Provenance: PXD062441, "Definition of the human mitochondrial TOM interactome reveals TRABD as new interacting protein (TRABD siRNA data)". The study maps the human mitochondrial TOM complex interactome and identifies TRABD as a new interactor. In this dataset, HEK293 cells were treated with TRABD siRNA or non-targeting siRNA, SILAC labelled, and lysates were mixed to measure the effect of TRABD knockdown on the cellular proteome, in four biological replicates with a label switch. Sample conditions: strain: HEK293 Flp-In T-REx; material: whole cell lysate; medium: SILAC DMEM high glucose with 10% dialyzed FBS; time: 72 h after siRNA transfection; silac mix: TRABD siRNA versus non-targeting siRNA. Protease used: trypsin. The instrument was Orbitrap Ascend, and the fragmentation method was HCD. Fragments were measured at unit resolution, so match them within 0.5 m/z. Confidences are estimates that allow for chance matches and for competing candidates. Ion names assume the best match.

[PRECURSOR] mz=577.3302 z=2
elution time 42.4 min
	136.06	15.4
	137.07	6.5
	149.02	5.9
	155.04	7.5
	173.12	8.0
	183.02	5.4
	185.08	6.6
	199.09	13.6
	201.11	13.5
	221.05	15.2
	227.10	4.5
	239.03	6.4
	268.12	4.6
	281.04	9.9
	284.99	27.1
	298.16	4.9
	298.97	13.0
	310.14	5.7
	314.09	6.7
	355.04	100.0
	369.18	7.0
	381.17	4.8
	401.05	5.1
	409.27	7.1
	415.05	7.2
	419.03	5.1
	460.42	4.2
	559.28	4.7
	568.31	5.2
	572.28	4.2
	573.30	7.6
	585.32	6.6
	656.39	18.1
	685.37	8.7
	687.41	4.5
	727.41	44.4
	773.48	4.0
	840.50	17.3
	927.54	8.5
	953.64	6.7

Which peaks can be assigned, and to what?
y1 (155.04) | a2 (173.12) | b2-H2O (183.02) | b2 (201.11) | y2 (268.12) | b3 (314.09) | y3 (369.18) | b4-H2O (409.27) | y5 (585.32) | y6 or b7 (656.39) | y7 (727.41) | y8 (840.50) | y9 (953.64)

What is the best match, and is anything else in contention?
EALIAASETLK(+8)
Reliability: high
Other candidates: none close

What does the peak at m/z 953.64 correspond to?
The ion y9 accounts for m/z 953.64: the last 9 residues (LIAASETLK), charge 1+.

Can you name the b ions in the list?
b2 and b3.

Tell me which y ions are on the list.
y1, y2, y3, y5, y7, y8 and y9.